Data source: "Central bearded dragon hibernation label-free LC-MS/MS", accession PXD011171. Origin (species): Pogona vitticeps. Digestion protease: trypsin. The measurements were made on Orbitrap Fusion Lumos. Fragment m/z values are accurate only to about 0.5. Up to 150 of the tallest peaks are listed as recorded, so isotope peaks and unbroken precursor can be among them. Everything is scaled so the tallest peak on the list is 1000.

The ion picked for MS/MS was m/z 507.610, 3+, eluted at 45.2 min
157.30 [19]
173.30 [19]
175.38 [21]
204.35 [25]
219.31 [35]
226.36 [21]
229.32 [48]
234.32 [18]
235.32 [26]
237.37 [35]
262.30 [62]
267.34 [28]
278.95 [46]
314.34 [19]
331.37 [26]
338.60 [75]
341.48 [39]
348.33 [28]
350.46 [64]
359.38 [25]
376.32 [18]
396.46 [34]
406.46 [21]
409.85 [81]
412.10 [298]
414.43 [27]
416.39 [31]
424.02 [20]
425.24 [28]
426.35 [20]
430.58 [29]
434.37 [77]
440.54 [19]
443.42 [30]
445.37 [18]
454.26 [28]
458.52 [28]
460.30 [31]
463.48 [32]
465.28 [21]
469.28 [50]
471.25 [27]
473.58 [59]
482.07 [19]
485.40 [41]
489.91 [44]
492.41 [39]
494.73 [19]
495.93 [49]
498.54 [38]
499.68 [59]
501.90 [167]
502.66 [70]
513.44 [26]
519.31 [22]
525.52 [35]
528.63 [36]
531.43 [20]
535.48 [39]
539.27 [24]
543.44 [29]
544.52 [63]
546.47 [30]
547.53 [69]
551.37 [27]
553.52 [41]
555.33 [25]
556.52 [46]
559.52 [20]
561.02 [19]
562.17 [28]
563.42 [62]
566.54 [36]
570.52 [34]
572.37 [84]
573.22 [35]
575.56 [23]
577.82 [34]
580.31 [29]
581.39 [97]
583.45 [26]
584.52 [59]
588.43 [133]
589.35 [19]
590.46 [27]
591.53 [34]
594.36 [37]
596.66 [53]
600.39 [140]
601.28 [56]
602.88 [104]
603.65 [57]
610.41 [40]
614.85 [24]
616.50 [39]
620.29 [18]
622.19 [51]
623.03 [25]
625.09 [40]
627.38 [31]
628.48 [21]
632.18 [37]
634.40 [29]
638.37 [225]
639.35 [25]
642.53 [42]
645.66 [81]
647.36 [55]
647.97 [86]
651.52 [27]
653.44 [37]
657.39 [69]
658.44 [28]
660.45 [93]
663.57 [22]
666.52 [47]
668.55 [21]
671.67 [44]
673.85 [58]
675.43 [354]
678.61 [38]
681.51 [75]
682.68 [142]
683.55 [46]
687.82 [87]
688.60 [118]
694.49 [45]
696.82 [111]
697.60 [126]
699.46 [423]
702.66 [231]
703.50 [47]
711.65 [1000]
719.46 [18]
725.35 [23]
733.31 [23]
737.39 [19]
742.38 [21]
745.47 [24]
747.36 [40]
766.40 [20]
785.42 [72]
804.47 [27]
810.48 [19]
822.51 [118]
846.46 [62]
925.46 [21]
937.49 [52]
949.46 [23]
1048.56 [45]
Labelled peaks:
- 588.43: y5
- 675.43: y6 +S
- 822.51: y7 +F
- 412.10: y7^2+
- 937.49: y8 +D
- 682.68: y12^2+
- 711.65: y13^2+ +G
- 471.25: b5
- 699.46: b7 +LD
- 846.46: b8 +F
- 1048.56: b10 +SD
- 602.88: b11^2+ +R
- 687.82: b13^2+ +IG
- 702.66: y13-H2O^2+
- 501.90: p-H2O^3+
- 589.35: y5 iso1
Leading candidate: VGTRGLDFSDRIGK
Confidence: secure, 99%
Not ruled out: none in contention
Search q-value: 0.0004 | Protein's organism: Pogona vitticeps | Precursor neutral mass: 1519.808 Da